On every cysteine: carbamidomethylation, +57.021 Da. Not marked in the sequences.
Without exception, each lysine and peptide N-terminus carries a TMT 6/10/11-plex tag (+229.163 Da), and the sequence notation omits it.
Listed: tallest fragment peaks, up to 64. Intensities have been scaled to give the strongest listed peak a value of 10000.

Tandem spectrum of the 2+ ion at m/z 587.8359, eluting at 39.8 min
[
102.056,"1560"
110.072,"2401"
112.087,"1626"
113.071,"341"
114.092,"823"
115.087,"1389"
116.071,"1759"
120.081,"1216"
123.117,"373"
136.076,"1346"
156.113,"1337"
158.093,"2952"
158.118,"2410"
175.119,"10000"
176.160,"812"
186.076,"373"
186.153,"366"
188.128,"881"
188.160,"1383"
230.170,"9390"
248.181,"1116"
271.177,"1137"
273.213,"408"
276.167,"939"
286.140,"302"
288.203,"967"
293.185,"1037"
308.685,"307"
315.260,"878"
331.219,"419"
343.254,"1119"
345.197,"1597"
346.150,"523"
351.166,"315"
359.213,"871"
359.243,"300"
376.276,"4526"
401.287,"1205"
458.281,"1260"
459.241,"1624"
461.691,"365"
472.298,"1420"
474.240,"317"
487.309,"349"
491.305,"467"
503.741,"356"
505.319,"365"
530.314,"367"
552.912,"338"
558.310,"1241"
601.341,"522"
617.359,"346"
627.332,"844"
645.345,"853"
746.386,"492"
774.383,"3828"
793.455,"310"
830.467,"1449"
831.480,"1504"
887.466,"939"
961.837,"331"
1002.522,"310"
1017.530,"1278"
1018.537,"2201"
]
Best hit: DNVSEILR
Confidence in the match: 0.99
Mods: only the fixed ones | Bonds covered: 7 of 7 | Protein's organism: Mus musculus | Measured neutral mass: 1173.657 Da | Order not shown by the fragments: none
Marked peaks:
175.119,y1
288.203,y2
401.287,y3
617.359,y5
830.467,y7
345.197,b1
459.241,b2
558.310,b3
645.345,b4
774.383,b5
887.466,b6
158.093,y1-NH3
271.177,y2-NH3
627.332,b4-H2O
530.314,a3
746.386,a5
102.056,imm E
112.087,imm R-NH3
230.170,intact tag

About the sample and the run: The sample comes from Mus musculus. Sample details: strain: C57BL/6 background; material: tibialis anterior muscle; health: mixed: healthy and Duchenne muscular dystrophy models; time: 16 weeks of age; multiplexed genotypes: wild type, mdx, mdx52 (3 mice each); fraction: IEF fraction 32. Digestion protease: trypsin. MS instrument: Q Exactive | fragmentation: HCD.